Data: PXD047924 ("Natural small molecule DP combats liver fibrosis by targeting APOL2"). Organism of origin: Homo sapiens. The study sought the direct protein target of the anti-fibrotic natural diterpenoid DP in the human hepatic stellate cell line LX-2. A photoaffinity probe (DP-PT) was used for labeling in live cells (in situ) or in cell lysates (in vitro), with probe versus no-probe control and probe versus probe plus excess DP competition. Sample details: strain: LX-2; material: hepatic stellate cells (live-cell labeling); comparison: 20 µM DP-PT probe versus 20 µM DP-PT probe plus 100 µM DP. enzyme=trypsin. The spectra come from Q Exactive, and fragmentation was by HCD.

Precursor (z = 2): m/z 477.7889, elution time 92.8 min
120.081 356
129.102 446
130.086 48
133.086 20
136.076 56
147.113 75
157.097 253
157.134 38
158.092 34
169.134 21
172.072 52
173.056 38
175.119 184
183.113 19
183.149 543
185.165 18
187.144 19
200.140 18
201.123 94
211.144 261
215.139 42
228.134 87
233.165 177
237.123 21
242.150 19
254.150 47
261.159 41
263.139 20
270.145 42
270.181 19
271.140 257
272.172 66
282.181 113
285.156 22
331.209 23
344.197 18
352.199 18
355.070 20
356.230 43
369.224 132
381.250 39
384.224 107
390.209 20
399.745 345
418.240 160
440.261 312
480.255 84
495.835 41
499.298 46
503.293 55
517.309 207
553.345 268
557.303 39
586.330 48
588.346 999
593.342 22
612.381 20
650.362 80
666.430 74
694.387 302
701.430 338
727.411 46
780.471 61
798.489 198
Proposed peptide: [Carbamyl]-IPIAVSGVR (0.90)
Modified residues: carbamylation on the N-terminus; Error: -2.7 ppm; Share of listed intensity explained: 55%; Bonds covered: 7 of 8; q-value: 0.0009; Protein match: Stalled ribosome sensor GCN1 (GCN1, Q92616); Residues: 2522-2530; Taxon: Homo sapiens; Residues the ladder does not order: G7-V8
Ions assigned: 129.10 a1, 157.10 b1, 158.09 y1-NH3, 175.12 y1, 183.15 int. PI-CO, 211.14 int. PI, 254.15 b2, 282.18 int. PIA, 331.21 y3, 381.25 int. PIAV, 399.75 y8++, 418.24 y4, 499.30 y5-H2O, 517.31 y5, 588.35 y6, 701.43 y7, 798.49 y8